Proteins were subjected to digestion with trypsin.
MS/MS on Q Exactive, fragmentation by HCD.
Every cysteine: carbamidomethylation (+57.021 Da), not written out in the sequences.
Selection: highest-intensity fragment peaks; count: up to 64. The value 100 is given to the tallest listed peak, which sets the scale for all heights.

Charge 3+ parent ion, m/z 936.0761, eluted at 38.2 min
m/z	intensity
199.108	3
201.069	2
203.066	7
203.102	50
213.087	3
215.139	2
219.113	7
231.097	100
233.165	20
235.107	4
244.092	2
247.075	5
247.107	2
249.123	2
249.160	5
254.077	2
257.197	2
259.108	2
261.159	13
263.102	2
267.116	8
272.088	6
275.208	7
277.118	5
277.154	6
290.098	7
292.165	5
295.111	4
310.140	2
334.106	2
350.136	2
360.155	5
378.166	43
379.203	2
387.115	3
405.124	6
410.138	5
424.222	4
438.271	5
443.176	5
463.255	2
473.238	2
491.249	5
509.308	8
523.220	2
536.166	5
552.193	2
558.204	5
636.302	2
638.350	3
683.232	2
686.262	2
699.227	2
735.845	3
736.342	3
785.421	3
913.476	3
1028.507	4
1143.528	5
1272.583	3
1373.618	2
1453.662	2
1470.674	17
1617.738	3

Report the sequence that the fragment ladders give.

The 3+ precursor ion, m/z 936.0761, has neutral mass 2805.206 Da.

y series, read from the C-terminus, beginning at water plus a proton (19.018):
y2 275.208: +256.190 = a mass that would fit K + K
y3 438.271: +163.063 = Y
y4 509.308: +71.037 = A
y5 638.350: +129.042 = E
y6 785.421: +147.071 = F
y7 913.476: +128.055 = Q
y8 1028.507: +115.031 = D
y9 1143.528: +115.021 = D
y10 1272.583: +129.055 = E
y11 1373.618: +101.035 = T
y12 1470.674: +97.056 = P
y13 1617.738: +147.064 = F
Delta (MH+ - last y): 1188.48 = a gap of unknown composition

The b series goes from the N-terminus, and its starting value is a proton (1.007):
b2 231.097: +230.090 = a gap that may be E + T, or M + V (this step gives no order)
b3 378.166: +147.069 = F
b4 491.249: +113.083 = L/I

The complement of y 1617.738 lies 698.23 from b 491.249: a gap of unknown composition

From these steps alone: [230.090]FL[698.23]FPTEDDQFEAY[256.190]. Leu and Ile weigh the same, so both are written L.

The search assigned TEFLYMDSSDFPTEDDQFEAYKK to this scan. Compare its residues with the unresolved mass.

230.090 Da is TE, whose residues add up to 230.090.
698.23 Da is YMDSSD, whose residues add up to 698.222.
256.190 Da is KK, whose residues add up to 256.190.
The peptide's calculated mass is 2805.200 Da.

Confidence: very strong, 99%
Peaks accounted for:
199.108 → PT internal
203.066 → DS internal
203.102 → a2
213.087 → b2-H2O
231.097 → b2
233.165 → FL-CO internal
235.107 → AY internal
244.092 → DQ internal
247.075 → MD internal
249.123 → EF-CO internal
249.160 → LY-CO internal
257.197 → y2-H2O
259.108 → EF-H2O internal
261.159 → FL internal
263.102 → DF internal
267.116 → YM-CO internal
272.088 → DSS-H2O internal
275.208 → y2
277.118 → EF internal
277.154 → LY internal
290.098 → DSS internal
292.165 → YK internal
295.111 → YM internal
334.106 → MDS internal
350.136 → SDF internal
360.155 → b3-H2O
378.166 → b3
405.124 → DSSD internal
410.138 → YMD internal
424.222 → FLY internal
438.271 → y3
443.176 → PTED internal
463.255 → a4
473.238 → b4-H2O
491.249 → b4
509.308 → y4
523.220 → LYMD internal
558.204 → PTEDD internal
636.302 → b5-H2O
638.350 → y5
686.262 → PTEDDQ internal
735.845 → y12²⁺
736.342 → y12²⁺ 13C
785.421 → y6
913.476 → y7
1028.507 → y8
1143.528 → y9
1272.583 → y10
1373.618 → y11
1470.674 → y12
1617.738 → y13